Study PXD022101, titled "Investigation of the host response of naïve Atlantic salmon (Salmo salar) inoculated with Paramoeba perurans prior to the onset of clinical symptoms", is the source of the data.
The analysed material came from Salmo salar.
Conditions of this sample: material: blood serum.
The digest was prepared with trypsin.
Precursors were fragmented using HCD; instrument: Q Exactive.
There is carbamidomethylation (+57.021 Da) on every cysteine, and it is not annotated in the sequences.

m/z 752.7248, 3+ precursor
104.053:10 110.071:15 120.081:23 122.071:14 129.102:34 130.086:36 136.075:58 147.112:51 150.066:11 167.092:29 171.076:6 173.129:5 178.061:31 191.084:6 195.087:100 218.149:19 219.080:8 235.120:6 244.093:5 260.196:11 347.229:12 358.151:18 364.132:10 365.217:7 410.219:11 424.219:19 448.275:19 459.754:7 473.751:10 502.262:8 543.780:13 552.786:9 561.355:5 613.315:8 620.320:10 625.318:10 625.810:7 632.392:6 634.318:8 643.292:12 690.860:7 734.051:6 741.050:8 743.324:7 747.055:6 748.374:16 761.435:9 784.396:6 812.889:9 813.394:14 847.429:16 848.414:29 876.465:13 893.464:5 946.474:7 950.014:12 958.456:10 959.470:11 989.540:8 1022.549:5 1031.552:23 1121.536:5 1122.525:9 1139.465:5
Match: GHYVRPHVGTYLDEAITSIK, 90%
Modifications: none
Chemical formula: C102H158N28O30
Calculated mass: 2255.1699 Da
Error: -7.7 ppm
Backbone bonds with an ion: 16 of 19
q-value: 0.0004
Neutral mass: 2255.153 Da
Peptide ends: one end was not made by the enzyme
Marked peaks:
- b2, 195.09
- imm. Y, 136.08
- y1, 147.11
- y1-17, 130.09
- y1-18, 129.10
- b15^2+, 848.41
- a2, 167.09
- y18^2+, 1031.55
- b7^2+, 424.22
- y4, 448.28
- b3, 358.15
- b13^2+, 748.37
- b7, 847.43
- imm. H, 110.07
- b14^2+ 13C, 813.39
- y8, 876.47
- b10-18^2+, 543.78
- y3, 347.23
- y17^2+, 950.01
- y2, 260.20
- b8^2+, 473.75
- b11-18^2+, 625.32
- b10^2+, 552.79
- y7, 761.44
- b14^2+, 812.89
- y9, 989.54
- b11^2+, 634.32
- b9^2+, 502.26
- b5, 613.32
- b17-18^2+, 946.47
- b12^2+, 690.86
- b11-17^2+, 625.81
- precursor-17^3+, 747.06
- y6, 632.39
- internal PH, 235.12
- y18-18^2+, 1022.55
- y5, 561.36